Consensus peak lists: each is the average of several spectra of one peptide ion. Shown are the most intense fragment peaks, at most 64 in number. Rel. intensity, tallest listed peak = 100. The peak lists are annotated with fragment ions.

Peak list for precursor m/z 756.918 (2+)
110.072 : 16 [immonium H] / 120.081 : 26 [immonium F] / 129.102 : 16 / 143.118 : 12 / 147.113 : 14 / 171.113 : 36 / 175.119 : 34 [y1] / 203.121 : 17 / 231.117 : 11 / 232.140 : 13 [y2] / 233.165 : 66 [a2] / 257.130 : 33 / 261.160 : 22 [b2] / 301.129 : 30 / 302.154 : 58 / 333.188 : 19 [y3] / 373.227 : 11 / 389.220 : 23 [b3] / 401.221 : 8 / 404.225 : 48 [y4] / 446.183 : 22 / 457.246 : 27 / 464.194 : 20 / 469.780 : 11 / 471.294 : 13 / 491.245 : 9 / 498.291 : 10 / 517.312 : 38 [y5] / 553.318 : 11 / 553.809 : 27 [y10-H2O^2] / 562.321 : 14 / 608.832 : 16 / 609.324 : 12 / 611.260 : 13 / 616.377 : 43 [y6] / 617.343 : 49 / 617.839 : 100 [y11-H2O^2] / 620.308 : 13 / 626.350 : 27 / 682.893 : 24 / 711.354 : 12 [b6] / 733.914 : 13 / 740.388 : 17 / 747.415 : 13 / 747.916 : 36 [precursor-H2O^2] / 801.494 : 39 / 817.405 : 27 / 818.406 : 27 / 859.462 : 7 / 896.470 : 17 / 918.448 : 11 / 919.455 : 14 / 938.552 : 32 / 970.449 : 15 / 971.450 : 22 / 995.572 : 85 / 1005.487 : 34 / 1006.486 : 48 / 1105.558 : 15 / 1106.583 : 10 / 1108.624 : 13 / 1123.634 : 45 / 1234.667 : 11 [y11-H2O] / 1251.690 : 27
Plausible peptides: {"FIQQGHK[+58.0055]VIATGR": 0.99}
PTMs: carboxymethylation on K7; Elemental formula: C67H109N21O19; Intensity explained: 33%; Bond coverage: 9 of 12; From protein: NADP-dependent 3-hydroxy acid dehydrogenase YdfG (ydfG, P39831); Organism: Escherichia coli; Order not shown by the fragments: F1-I2, Q4-H6

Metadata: Sample: Escherichia coli. Frag. method: HCD.